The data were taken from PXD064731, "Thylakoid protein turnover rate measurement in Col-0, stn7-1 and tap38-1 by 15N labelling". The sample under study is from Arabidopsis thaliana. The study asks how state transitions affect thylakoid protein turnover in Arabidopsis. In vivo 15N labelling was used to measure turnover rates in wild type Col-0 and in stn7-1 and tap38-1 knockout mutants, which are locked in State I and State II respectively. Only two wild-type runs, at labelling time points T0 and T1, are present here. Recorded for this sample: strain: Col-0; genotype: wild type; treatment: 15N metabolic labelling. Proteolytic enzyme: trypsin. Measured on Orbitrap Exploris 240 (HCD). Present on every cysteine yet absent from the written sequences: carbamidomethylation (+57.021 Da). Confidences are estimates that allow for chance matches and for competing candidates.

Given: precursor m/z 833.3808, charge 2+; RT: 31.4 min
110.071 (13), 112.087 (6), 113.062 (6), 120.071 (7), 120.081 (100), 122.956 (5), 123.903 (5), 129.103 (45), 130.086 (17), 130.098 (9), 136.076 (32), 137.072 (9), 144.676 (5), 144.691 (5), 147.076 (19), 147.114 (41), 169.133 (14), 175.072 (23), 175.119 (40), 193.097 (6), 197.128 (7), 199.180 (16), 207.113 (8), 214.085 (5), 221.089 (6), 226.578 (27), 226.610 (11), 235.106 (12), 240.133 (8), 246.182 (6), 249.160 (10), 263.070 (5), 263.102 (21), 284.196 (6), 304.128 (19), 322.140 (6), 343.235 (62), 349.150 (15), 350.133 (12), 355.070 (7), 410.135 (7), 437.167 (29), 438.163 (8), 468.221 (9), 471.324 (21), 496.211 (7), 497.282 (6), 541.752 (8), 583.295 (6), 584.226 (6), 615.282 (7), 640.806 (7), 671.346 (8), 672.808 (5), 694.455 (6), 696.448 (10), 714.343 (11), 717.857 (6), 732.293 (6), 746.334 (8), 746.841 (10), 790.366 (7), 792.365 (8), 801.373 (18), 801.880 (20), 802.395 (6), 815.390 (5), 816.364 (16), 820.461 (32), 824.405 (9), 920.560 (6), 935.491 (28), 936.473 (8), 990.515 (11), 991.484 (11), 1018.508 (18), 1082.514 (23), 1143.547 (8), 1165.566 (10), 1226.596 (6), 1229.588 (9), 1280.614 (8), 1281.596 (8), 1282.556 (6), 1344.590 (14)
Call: SSFDFM[+15.9949]DGYEKPVK
How sure: 0.99
Modifications: oxidation on M6
Error: +4.7 ppm
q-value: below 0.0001
Observed mass: 1664.747 Da
What each peak is:
- imm F, 120.081
- y1-H2O, 129.103
- y1-NH3, 130.086
- imm Y, 136.076
- a2, 147.076
- y1, 147.114
- int PV-CO, 169.133
- b2, 175.072
- int PV, 197.128
- int SF-CO, 207.113
- int SF, 235.106
- y2, 246.182
- int M[+15.9949]D, 263.070
- int FD, 263.102
- b3-H2O, 304.128
- b3, 322.140
- y3, 343.235
- int SFD, 350.133
- int DFM[+15.9949], 410.135
- b4, 437.167
- y4, 471.324
- y9^2+, 541.752
- b5, 584.226
- y11^2+, 672.808
- y12-CH4SO^2+, 714.343
- y12^2+, 746.334
- y12^2+ 13C, 746.841
- p-CH4SO^2+, 801.373
- p-CH4SO^2+ 13C, 801.880
- y7, 820.461
- y8, 935.491
- y9, 1082.514
- y10, 1229.588
- y11-CH4SO, 1280.614
- y11, 1344.590